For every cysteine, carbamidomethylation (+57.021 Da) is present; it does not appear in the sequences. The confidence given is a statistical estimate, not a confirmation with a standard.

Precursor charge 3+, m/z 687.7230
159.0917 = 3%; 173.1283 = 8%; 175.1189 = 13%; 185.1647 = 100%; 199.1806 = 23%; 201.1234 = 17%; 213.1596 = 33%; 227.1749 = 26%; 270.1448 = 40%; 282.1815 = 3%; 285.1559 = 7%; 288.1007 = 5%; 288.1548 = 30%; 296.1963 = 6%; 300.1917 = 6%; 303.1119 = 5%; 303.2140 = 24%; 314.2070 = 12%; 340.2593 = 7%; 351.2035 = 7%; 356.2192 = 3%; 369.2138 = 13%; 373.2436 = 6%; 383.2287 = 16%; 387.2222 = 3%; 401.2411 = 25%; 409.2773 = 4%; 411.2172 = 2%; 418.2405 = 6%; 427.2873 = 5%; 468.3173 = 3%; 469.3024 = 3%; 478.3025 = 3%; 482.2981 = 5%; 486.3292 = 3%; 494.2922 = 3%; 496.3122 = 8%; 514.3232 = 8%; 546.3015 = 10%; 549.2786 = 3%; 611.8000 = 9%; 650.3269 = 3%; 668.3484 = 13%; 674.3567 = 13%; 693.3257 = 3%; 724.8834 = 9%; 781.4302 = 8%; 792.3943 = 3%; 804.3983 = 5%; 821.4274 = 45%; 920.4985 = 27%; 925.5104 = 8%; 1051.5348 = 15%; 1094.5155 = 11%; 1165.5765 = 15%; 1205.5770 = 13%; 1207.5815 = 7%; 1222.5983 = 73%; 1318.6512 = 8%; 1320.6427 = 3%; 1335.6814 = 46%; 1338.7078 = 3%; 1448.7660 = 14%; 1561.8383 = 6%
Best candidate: VISSILLLGNMVFQQDRK (99%)
Modifications: none | Monoisotopic mass: 2060.1452 Da | Precursor error: +0.9 ppm | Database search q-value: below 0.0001 | Protein: Myosin motor domain-containing protein (DPMN_026642, A0A9D4RDQ0) | Taxon: Dreissena polymorpha | Order not shown by the fragments: V1-I2, R17-K18
Explained peaks:
mz,ion
173.1283,int. IS-CO
185.1647,a2
199.1806,int. IL-CO
201.1234,int. IS
213.1596,b2
227.1749,int. IL
270.1448,int. ISS-H2O
282.1815,b3-H2O
285.1559,int. LGN
288.1548,int. ISS
296.1963,int. SIL-H2O
300.1917,b3
303.1119,int. GNM
303.2140,y2
314.2070,int. SIL
340.2593,int. ILL
369.2138,b4-H2O
387.2222,b4
401.2411,int. ISSI
411.2172,y6++
418.2405,y3
482.2981,b5-H2O
546.3015,y4
611.8000,y10++
668.3484,y11++
674.3567,y5
724.8834,y12++
781.4302,y13++
804.3983,y6-NH3
821.4274,y6
920.4985,y7
1051.5348,y8
1165.5765,y9
1205.5770,y10-NH3
1222.5983,y10
1318.6512,y11-NH3
1335.6814,y11
1448.7660,y12
1561.8383,y13

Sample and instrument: Organism: Dreissena polymorpha. Digestion protease: trypsin. Analysis was carried out on Q Exactive HF.